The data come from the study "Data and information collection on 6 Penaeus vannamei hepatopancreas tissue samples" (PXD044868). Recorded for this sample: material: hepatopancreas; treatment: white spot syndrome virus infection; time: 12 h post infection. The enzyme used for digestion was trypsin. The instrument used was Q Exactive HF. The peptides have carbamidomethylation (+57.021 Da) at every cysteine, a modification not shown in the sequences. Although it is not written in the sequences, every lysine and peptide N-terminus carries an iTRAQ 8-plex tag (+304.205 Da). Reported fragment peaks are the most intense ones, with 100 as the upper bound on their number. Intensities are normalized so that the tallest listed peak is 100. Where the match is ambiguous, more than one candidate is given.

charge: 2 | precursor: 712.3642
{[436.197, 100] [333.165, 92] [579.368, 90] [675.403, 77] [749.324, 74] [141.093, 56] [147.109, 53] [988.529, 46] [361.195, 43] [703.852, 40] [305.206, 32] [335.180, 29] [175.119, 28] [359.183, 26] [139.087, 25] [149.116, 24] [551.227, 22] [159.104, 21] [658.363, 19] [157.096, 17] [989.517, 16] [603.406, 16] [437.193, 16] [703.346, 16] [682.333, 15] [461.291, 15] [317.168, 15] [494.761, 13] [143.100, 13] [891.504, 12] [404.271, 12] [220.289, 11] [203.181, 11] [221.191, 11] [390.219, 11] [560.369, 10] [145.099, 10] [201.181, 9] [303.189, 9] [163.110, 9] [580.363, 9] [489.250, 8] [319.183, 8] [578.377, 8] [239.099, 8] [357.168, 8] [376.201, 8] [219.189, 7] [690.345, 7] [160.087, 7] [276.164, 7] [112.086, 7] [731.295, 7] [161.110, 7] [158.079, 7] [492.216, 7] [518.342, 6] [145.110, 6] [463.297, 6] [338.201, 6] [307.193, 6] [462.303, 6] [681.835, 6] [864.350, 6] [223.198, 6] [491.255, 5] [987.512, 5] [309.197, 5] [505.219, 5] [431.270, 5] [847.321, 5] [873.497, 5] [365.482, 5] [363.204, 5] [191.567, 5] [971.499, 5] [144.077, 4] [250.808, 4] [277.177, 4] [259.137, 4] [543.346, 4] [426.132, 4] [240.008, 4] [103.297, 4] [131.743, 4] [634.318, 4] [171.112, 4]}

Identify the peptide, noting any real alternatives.
* VRDPTDCTR: 0.95

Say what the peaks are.
112.086 = immonium R-NH3, 175.119 = y(1), 259.137 = y(2)-NH3, 276.164 = y(2), 436.197 = y(3), 543.346 = b(2)-NH3, 551.227 = y(4), 675.403 = b(3), 703.852 = precursor-NH3++, 749.324 = y(6), 847.321 = y(7)-NH3, 864.350 = y(7), 873.497 = b(5), 971.499 = b(6)-NH3, 988.529 = b(6)

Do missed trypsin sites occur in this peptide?
1 (after R2).

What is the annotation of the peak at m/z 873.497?
Ion: b(5). m/z: 873.497. Corresponds to the first 5 residues (VRDPT), charge 1+.

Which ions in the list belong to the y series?
y1, y2, y3, y4, y6 and y7.

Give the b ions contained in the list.
b3, b5 and b6.